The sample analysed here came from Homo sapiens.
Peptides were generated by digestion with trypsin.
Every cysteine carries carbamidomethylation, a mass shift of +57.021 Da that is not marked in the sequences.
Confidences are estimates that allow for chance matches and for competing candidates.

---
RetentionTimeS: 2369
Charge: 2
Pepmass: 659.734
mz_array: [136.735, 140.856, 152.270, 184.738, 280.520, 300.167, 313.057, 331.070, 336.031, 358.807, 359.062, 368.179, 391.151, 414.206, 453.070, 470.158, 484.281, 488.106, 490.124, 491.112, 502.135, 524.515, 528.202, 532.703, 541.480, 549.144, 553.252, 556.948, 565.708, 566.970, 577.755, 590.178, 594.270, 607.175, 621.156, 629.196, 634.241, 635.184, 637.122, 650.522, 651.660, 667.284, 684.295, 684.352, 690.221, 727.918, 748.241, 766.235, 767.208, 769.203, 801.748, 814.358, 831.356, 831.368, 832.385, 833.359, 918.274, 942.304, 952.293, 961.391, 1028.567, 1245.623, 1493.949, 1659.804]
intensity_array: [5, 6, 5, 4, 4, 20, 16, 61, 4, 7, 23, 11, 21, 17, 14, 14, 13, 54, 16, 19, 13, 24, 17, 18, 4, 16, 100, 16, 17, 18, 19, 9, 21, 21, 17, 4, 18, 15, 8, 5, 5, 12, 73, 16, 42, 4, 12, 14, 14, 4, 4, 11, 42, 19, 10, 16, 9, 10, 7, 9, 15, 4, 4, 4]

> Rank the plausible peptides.
1. DY[Phospho]EFMWNPH (almost certain)

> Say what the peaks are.
a2	331.070
b2	359.062
b3	488.106
y4	553.252
a4	607.175
b4	635.184
y5	684.295
y6	831.356
b6	952.293

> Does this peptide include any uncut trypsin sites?
Missed cleavages: none.